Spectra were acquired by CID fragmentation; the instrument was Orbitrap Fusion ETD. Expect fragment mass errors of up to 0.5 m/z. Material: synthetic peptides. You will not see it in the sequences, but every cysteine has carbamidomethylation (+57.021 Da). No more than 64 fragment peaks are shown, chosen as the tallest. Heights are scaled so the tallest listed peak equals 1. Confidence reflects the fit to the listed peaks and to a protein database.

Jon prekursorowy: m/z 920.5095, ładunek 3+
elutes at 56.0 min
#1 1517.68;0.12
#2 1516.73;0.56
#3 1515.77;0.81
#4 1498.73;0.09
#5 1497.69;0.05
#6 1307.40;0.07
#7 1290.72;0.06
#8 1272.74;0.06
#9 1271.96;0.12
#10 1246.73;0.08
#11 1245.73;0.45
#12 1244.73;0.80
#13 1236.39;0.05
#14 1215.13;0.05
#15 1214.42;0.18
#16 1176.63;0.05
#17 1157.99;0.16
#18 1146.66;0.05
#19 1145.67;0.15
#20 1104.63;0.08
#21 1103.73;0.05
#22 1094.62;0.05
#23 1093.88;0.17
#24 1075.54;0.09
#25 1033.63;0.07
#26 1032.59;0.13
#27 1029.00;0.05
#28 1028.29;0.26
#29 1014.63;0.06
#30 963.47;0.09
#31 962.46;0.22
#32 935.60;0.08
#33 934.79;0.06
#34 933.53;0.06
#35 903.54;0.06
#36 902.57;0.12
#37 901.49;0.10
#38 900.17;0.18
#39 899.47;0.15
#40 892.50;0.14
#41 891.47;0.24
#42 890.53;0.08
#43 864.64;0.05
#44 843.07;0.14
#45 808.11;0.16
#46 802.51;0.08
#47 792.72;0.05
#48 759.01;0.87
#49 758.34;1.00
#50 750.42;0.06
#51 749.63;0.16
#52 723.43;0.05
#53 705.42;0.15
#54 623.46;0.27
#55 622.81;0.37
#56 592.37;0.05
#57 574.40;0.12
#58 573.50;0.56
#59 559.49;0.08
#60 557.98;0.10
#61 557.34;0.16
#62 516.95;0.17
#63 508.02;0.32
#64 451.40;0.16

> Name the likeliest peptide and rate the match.
* MPGARPLPLVLVPQNTLAWMQLDAK (prob. 0.99)

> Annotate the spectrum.
516.95 (b10(2+)) | 557.34 (y5-17) | 573.50 (b11(2+)) | 592.37 (b6-18) | 622.81 (b12(2+)) | 705.42 (y6 or b7-18) | 723.43 (b7) | 758.34 (y13(2+)) | 792.72 (b15(2+)) | 808.11 (y14(2+)) | 843.07 (b16(2+)) | 864.64 (y15(2+)) | 890.53 (b17-18(2+)) | 891.47 (y7) | 892.50 (y7 isotope) | 899.47 (b17(2+)) | 933.53 (b9) | 962.46 (y8) | 963.47 (y8 isotope) | 1014.63 (b10-18) | 1028.29 (b19(2+)) | 1032.59 (b10) | 1033.63 (b10 isotope) | 1075.54 (y9) | 1093.88 (b20(2+)) | 1145.67 (b11) | 1146.66 (b11 isotope) | 1157.99 (b21(2+)) | 1176.63 (y10) | 1214.42 (b22(2+)) | 1244.73 (b12) | 1245.73 (b12 isotope) | 1271.96 (b23(2+)) | 1290.72 (y11) | 1307.40 (b24(2+)) | 1497.69 (y13-18) | 1498.73 (y13-17) | 1515.77 (y13) | 1516.73 (y13 isotope)

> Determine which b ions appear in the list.
b7, b9, b10, b11, b12, b15, b16, b17, b19, b20, b21, b22, b23 and b24.

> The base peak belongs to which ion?
The ion observed at m/z 758.34 is y13(2+). It represents the last 13 residues (PQNTLAWMQLDAK), charge 2+.

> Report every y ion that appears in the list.
y7, y8, y9, y10, y11, y13, y14 and y15.